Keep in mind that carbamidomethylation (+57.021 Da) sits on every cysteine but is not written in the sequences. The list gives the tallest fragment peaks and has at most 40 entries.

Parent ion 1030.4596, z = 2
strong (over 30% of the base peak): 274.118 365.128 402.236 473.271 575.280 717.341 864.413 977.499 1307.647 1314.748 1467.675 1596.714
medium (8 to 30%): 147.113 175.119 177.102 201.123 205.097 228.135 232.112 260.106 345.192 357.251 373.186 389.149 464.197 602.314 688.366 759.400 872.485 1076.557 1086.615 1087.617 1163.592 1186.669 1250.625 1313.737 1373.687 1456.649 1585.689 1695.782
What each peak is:
147.113,y1
177.102,a2
201.123,y2-NH3
205.097,b2
232.112,internal CV-CO
260.106,internal CV
365.128,b3
389.149,internal CVE
402.236,y4
464.197,b4
473.271,y5
602.314,y6
717.341,y7
864.413,y8
977.499,y9
1076.557,y10
1163.592,y11
1250.625,y12
1307.647,y13
1467.675,y14
1596.714,y15
1695.782,y16
First choice: GFCVECGSSVLFDEAPSAK
Chance of being right: 99%
Modifications: only the fixed ones; Precursor error: +1.0 ppm; Explained intensity: 64%; Bonds covered: 15 of 18; Protein match: CENP-V/GFA domain-containing protein (MXAN_5524, Q1D106); Residues: 70-88; Stretches of unproven order: G1-F2, P16-A18
Another precursor seems to contribute: SLAEPGQGTATSCDPSSFESQQATCNTDSNLLAIPESSR, 4+, precursor 1029.21. Ions: y1 175.119, y5 575.280, y6 688.366, y7 759.400, y8 872.485

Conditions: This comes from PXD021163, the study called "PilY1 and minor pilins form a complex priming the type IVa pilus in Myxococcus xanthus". Sampled organism(s): Myxococcus xanthus DK 1622. Sample details: strain: DK1622 derivative. The sample was digested using trypsin. Tandem mass spectra were obtained on Q Exactive.